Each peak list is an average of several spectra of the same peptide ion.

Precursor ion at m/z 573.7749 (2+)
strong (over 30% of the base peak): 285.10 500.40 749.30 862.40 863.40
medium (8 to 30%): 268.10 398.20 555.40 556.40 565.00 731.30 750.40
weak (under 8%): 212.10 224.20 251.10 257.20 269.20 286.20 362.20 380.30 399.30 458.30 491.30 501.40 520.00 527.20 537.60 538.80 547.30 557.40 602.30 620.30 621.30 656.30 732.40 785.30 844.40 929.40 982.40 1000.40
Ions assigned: y8 at 862.40, b2 at 285.10, y7 at 749.30, y9++ at 500.40, y8 iso1 at 863.40, b3 at 398.20, p-H2O++ at 565.00, b2-NH3 at 268.10, y7 iso1 at 750.40, y7-H2O at 731.30, y6 at 620.30, y4 at 362.20, a2 at 257.20, b6 at 785.30, b3 iso1 at 399.30, b4 at 527.20, b5 at 656.30, b3-H2O at 380.30, y8-H2O at 844.40, b9 at 1000.40, y7-H2O iso1 at 732.40, y6 iso1 at 621.30, y6-H2O at 602.30, b8 at 929.40
ID: FHIEEEGSAK
Posterior probability: 0.99
Modified residues: none
Intensity explained: 83%
Protein's organism: Schizosaccharomyces pombe
Stretches of unproven order: G7-S8

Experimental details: The specimen is from Schizosaccharomyces pombe. Ions fragmented via CID. The fragment scans are low resolution (about ±0.5 m/z).